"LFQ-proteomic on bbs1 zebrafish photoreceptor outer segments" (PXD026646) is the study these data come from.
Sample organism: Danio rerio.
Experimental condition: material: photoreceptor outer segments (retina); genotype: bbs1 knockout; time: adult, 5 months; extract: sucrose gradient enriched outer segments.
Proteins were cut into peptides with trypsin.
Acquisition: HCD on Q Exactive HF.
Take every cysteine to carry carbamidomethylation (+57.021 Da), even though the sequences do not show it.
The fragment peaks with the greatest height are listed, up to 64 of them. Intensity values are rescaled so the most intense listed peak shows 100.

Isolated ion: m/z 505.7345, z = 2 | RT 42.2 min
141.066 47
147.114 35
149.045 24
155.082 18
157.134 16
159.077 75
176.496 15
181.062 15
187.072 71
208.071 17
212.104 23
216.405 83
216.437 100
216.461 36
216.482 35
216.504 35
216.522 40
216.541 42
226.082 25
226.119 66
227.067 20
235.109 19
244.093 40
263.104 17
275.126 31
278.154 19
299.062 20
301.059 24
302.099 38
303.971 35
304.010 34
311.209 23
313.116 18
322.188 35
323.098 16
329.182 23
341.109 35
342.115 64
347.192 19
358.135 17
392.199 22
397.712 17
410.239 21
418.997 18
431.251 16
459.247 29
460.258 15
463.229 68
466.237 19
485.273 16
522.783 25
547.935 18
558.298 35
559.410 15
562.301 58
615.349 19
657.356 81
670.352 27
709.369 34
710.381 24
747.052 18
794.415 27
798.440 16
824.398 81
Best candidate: GEDFVANMK 99%
PTMs: none | Elemental formula: C43H67N11O15S | Share of listed intensity explained: 24% | Bond coverage: 7 of 8 | Protein: Malate dehydrogenase (mdh2, Q7T334) | Protein positions: 329-337 | Species: Danio rerio | Residues the ladder does not order: G1-E2
Annotation:
824.398,y7
159.077,a2
187.072,b2
463.229,y4
562.301,y5
302.099,b3
147.114,y1
709.369,y6
392.199,y3
278.154,y2